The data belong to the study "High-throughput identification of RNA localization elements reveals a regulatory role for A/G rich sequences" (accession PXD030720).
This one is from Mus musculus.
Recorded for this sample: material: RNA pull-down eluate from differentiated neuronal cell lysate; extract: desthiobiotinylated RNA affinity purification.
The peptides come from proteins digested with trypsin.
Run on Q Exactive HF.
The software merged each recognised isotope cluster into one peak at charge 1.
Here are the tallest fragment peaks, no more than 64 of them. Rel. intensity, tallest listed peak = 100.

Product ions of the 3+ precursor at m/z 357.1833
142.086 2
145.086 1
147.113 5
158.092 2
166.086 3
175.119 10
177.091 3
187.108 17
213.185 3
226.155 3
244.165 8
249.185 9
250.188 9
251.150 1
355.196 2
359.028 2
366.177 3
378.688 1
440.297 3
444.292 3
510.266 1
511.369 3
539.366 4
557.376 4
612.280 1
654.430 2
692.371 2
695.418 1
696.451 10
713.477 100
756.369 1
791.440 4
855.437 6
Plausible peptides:
1. DVVM[Oxidation]VHEPK	99%
Calculated monoisotopic mass: 1068.5274 Da; Error: +0.6 ppm; Intensity explained: 22%; Bond coverage: 6 of 8; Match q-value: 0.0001; Protein: Kinesin-like protein KIF2A (Kif2a, P28740); Residues: 251-259
Fragment annotation: 187.108 [y_3^2], 244.165 [y_2], 855.437 [y_7], 147.113 [y_1], 791.440 [y_7-CH4SO], 226.155 [y_2-H2O], 355.196 [y_3-H2O], 692.371 [y_6-CH4SO], 756.369 [y_6], 510.266 [y_4], 378.688 [y_6^2]